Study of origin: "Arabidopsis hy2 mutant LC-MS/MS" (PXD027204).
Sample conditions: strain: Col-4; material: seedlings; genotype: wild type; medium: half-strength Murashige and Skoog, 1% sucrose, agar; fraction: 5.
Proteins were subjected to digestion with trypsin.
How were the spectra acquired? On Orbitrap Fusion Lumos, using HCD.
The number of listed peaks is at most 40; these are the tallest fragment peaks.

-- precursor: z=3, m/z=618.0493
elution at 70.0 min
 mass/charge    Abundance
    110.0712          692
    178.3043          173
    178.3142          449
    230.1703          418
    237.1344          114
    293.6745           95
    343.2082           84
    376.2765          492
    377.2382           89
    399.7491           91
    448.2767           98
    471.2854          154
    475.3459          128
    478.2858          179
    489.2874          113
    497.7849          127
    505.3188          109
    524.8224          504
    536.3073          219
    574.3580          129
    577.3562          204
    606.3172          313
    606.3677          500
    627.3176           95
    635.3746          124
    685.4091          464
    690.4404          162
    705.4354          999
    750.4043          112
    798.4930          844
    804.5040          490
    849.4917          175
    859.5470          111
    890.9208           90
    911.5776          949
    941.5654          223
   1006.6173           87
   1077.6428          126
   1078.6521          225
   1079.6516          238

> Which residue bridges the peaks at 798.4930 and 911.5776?
A gap of 113.0846 fits leucine or isoleucine (L/I), residue mass 113.0841.

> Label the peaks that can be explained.
110.0712 imm(H), 230.1703 cleaved tag, 237.1344 internal-HV, 376.2765 y1, 471.2854 y6²⁺, 489.2874 b3, 505.3188 y2, 524.8224 b8²⁺, 574.3580 b9²⁺, 606.3677 y3, 685.4091 b5, 705.4354 y4, 798.4930 b6, 804.5040 y5, 911.5776 b7, 941.5654 y6

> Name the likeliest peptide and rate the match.
[+229.1629]-TTGPVLIHVVTEK[+229.1629] - secure